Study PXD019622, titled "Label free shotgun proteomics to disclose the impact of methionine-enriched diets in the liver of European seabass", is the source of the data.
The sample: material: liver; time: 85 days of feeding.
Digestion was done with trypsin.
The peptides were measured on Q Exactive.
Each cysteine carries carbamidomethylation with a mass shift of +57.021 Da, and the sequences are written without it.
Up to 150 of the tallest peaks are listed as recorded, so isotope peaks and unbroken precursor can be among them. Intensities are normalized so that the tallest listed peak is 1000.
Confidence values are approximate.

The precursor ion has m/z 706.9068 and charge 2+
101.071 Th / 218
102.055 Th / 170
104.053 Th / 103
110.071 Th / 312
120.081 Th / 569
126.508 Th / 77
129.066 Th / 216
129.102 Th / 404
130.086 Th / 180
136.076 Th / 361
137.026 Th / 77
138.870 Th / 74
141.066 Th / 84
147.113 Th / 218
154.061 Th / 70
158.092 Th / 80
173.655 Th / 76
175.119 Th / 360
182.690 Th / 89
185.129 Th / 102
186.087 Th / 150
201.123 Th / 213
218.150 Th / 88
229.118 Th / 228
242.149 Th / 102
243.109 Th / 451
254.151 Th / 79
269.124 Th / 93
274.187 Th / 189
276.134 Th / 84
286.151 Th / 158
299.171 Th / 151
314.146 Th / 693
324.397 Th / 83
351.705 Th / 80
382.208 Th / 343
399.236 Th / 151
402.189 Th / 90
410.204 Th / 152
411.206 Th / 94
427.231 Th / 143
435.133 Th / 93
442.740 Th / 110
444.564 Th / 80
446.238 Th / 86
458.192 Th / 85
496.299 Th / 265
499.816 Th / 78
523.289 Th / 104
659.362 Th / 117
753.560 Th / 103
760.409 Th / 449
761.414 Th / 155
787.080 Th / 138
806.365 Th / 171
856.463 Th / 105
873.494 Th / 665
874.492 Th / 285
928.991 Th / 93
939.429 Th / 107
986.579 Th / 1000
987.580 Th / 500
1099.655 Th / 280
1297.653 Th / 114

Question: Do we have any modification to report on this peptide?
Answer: None.

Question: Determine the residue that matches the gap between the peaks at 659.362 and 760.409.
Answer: Here the gap is 101.047, a match for threonine (T) with its residue mass of 101.048.

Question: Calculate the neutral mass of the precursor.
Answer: The expression (m/z − 1.00728) × 2 evaluates to 1411.799 Da.

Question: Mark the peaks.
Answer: {"175.119": "y1", "496.299": "y4", "659.362": "y5", "760.409": "y6", "873.494": "y7", "986.579": "y8", "1099.655": "y9", "129.066": "b2", "243.109": "b3", "314.146": "b4", "427.231": "b5", "158.092": "y1-NH3", "856.463": "y7-NH3", "410.204": "b5-NH3", "523.289": "b6-NH3", "101.071": "a2", "286.151": "a4", "399.236": "a5", "185.129": "internal AI", "186.087": "internal AN", "299.171": "internal NAI", "110.071": "Imm-H", "136.076": "Imm-Y", "761.414": "y6 13C", "874.492": "y7 13C", "987.580": "y8 13C"}

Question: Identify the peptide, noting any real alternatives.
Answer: GANAIIITYALHR
Confidence: almost certain

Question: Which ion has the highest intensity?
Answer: That's y8 at m/z 986.579, in other words the last 8 residues (IITYALHR), charge 1+.

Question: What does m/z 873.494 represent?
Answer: The identity of the m/z 873.494 peak is y7: the last 7 residues (ITYALHR), charge 1+.

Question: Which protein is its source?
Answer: Cytochrome P450 4V2 (LOC127354052, A0A8C4INV9), residues 411 to 423.